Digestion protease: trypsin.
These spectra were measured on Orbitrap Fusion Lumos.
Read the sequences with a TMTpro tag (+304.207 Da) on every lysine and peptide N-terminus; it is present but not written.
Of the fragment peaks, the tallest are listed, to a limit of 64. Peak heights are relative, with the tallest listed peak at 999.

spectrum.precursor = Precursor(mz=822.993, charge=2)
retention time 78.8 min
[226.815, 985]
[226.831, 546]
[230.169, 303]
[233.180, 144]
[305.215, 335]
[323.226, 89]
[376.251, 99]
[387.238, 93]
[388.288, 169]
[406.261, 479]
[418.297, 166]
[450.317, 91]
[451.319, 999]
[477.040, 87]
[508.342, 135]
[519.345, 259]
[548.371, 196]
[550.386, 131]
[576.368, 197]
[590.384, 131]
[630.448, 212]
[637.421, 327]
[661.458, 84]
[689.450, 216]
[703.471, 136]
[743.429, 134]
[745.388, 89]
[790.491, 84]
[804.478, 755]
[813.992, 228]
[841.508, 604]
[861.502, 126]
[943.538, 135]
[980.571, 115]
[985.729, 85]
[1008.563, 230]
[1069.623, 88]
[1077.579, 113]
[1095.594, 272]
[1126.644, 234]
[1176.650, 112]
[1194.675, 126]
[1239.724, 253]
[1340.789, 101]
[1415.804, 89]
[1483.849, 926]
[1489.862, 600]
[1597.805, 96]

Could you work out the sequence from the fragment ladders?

The precursor at m/z 822.993 with charge 2+ has a neutral mass of 1643.971 Da.

Reading the y ions from the C-terminus, with water plus a proton (19.018) as the start:
y1 451.319: +432.301 = K(+304.21)
y2 550.386: +99.067 = V
y3 637.421: +87.035 = S
y5 841.508: +204.087 = perhaps F + G (order unknown)
y7 1069.623: +228.115 = perhaps D + L/I, or E + V (order unknown)
y8 1126.644: +57.021 = G
y9 1239.724: +113.080 = L/I
Taking the last y ion from MH+ leaves 405.25 = T with the terminal +304.21

b series | from N-terminus | start H+ (1.007):
b1 406.261: +405.254 = T with the terminal +304.21
b2 519.345: +113.084 = L/I
b3 576.368: +57.023 = G
b4 689.450: +113.082 = L/I
b5 804.478: +115.028 = D
b6 861.502: +57.024 = G
b7 1008.563: +147.061 = F
b8 1095.594: +87.031 = S
b9 1194.675: +99.081 = V
Delta mass, final b ion to full peptide (MH+ minus water): 432.29 = K(+304.21)

The match is TLGLDGFSVK (calculated mass 1643.974 Da). Caveat: nothing in these steps tells L from I.

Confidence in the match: near certain
Identified fragments: 305.215 whole tag; 406.261 b1; 451.319 y1; 519.345 b2; 548.371 a3; 550.386 y2; 576.368 b3; 637.421 y3; 661.458 a4; 689.450 b4; 804.478 b5; 813.992 precursor-H2O(2+); 841.508 y5; 861.502 b6; 980.571 a7; 1008.563 b7; 1069.623 y7; 1077.579 b8-H2O; 1095.594 b8; 1126.644 y8; 1176.650 b9-H2O; 1194.675 b9; 1239.724 y9